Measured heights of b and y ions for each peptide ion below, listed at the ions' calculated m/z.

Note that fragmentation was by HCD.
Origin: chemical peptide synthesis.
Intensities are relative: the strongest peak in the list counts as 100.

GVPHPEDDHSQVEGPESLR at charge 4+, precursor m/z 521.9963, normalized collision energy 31
157.0972 : 22 [b2]
175.1190 : 14 [y1]
288.2030 : 5 [y2]
301.1689 : 39 [y5^2]
329.6796 : 10 [y6^2]
375.2350 : 47 [y3]
391.2088 : 8 [b4]
492.7121 : 2 [b9^2]
504.2776 : 43 [y4]
507.7644 : 2 [y9^2]
536.2281 : 6 [b10^2]
599.9273 : 2 [b17^3]
600.2574 : 27 [b11^2]
601.3304 : 26 [y5]
611.2784 : 11 [y16^3]
619.8098 : 7 [y11^2]
637.6220 : 4 [b18^3]
643.6293 : 10 [y17^3]
649.7916 : 18 [b12^2]
658.3519 : 61 [y6]
677.3233 : 6 [y12^2]
714.3129 : 7 [b13^2]
732.3311 : 1 [b7]
734.8368 : 8 [y13^2]
742.8237 : 20 [b14^2]
787.3945 : 23 [y7]
847.8845 : 100 [y15^2]
886.4629 : 17 [y8]
916.4139 : 2 [y16^2]
1014.5214 : 7 [y9]
1101.5535 : 8 [y10]
1238.6124 : 5 [y11]

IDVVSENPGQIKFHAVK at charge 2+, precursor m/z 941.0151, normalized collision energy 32
147.1128 : 12 [y1]
229.1183 : 58 [b2]
246.1812 : 9 [y2]
317.2183 : 18 [y3]
328.1867 : 100 [b3]
427.2551 : 17 [b4]
454.2773 : 23 [y4]
514.2871 : 5 [b5]
562.8324 : 21 [y10^2]
601.3456 : 24 [y5]
619.8538 : 8 [y11^2]
643.3297 : 5 [b6]
727.8912 : 18 [y13^2]
729.4406 : 27 [y6]
757.3727 : 4 [b7]
777.4254 : 6 [y14^2]
782.9095 : 4 [b14^2]
818.4281 : 5 [b15^2]
826.9596 : 7 [y15^2]
842.5247 : 14 [y7]
867.9623 : 2 [b16^2]
884.4730 : 4 [y16^2]
970.5833 : 4 [y8]
1027.6047 : 14 [y9]
1039.5055 : 3 [b10]
1124.6575 : 99 [y10]
1152.5895 : 3 [b11]
1238.7004 : 27 [y11]
1367.7430 : 12 [y12]
1427.7529 : 4 [b13]
1454.7750 : 42 [y13]
1553.8435 : 5 [y14]

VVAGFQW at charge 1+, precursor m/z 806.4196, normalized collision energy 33
199.1441 : 53 [b2]
205.0972 : 39 [y1]
270.1812 : 19 [b3]
327.2027 : 42 [b4]
333.1557 : 100 [y2]
474.2711 : 26 [b5]
480.2242 : 12 [y3]
602.3297 : 14 [b6]

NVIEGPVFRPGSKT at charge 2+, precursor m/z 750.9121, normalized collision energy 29
214.1186 : 100 [b2]
248.1605 : 2 [y2]
327.2027 : 40 [b3]
456.2453 : 12 [b4]
489.2667 : 11 [y5]
494.7823 : 4 [y9^2]
513.2667 : 5 [b5]
523.2931 : 17 [y10^2]
587.8144 : 13 [y11^2]
644.3564 : 49 [y12^2]
645.3679 : 8 [y6]
691.3830 : 2 [b13^2]
693.8906 : 4 [y13^2]
709.3879 : 2 [b7]
792.4363 : 10 [y7]
891.5047 : 2 [y8]
988.5574 : 33 [y9]
1012.5574 : 6 [b9]
1045.5789 : 61 [y10]
1174.6215 : 53 [y11]
1287.7056 : 29 [y12]

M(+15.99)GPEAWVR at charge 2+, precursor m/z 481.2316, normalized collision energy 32
175.1190 : 33 [y1]
205.0641 : 28 [b2]
274.1874 : 23 [y2]
302.1169 : 4 [b3]
379.2032 : 78 [y6^2]
407.7140 : 4 [y7^2]
431.1595 : 3 [b4]
460.2667 : 46 [y3]
502.1966 : 2 [b5]
531.3038 : 89 [y4]
660.3464 : 49 [y5]
757.3992 : 100 [y6]
814.4206 : 74 [y7]

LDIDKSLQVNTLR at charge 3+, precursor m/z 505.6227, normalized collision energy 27
175.1190 : 4 [y1]
229.1183 : 32 [b2]
288.2030 : 2 [y2]
301.6847 : 2 [y5^2]
342.2024 : 1 [b3]
389.2507 : 8 [y3]
457.2531 : 4 [b8^2]
503.2936 : 34 [y4]
529.8195 : 15 [y9^2]
585.3243 : 2 [b5]
587.3329 : 35 [y10^2]
602.3621 : 31 [y5]
643.8750 : 93 [y11^2]
672.3563 : 4 [b6]
701.3884 : 100 [y12^2]
730.4206 : 13 [y6]
785.4404 : 4 [b7]
843.5047 : 8 [y7]
913.4989 : 10 [b8]
930.5367 : 16 [y8]
1173.6586 : 1 [y10]

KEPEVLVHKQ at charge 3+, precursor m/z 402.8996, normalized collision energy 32
147.0764 : 21 [y1]
206.6188 : 8 [y3^2]
256.1530 : 8 [y4^2]
258.1448 : 33 [b2]
275.1714 : 72 [y2]
312.6950 : 5 [y5^2]
355.1976 : 9 [b3]
362.2292 : 1 [y6^2]
412.2303 : 100 [y3]
426.7505 : 1 [y7^2]
466.7636 : 3 [b8^2]
475.2769 : 14 [y8^2]
484.2402 : 49 [b4]
511.2987 : 46 [y4]
583.3086 : 42 [b5]
624.3828 : 28 [y5]
696.3926 : 7 [b6]
723.4512 : 17 [y6]
852.4938 : 11 [y7]

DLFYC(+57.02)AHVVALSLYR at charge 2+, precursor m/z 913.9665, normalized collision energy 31
175.1190 : 17 [y1]
229.1183 : 42 [b2]
338.1823 : 6 [y2]
376.1867 : 54 [b3]
451.2664 : 6 [y3]
529.3113 : 15 [y9^2]
538.2984 : 22 [y4]
564.8298 : 5 [y10^2]
644.8452 : 29 [y11^2]
651.3824 : 16 [y5]
699.2807 : 4 [b5]
722.4196 : 46 [y6]
726.3768 : 48 [y12^2]
770.3178 : 6 [b6]
799.9110 : 46 [y13^2]
821.4880 : 100 [y7]
856.4531 : 14 [y14^2]
907.3767 : 34 [b7]
920.5564 : 73 [y8]
1006.4451 : 25 [b8]
1057.6152 : 85 [y9]
1105.5135 : 16 [b9]
1128.6523 : 58 [y10]
1176.5507 : 9 [b10]
1288.6831 : 61 [y11]
1451.7463 : 28 [y12]
1598.8148 : 6 [y13]

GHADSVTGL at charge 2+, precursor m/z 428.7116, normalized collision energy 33
132.1019 : 85 [y1]
189.1234 : 100 [y2]
195.0876 : 57 [b2]
266.1248 : 29 [b3]
284.1297 : 1 [b6^2]
290.1711 : 18 [y3]
334.6536 : 2 [b7^2]
381.1517 : 27 [b4]
468.1837 : 52 [b5]
567.2521 : 30 [b6]
668.2998 : 7 [b7]
725.3213 : 10 [b8]

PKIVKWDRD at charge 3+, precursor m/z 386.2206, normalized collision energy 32
226.1550 : 27 [b2]
283.7049 : 4 [b5^2]
290.1459 : 27 [y2]
339.2391 : 19 [b3]
360.1772 : 14 [y5^2]
405.1729 : 36 [y3]
409.7114 : 8 [y6^2]
438.3075 : 5 [b4]
466.2534 : 8 [y7^2]
530.3009 : 21 [y8^2]
591.2521 : 100 [y4]
719.3471 : 47 [y5]
818.4155 : 46 [y6]
931.4996 : 13 [y7]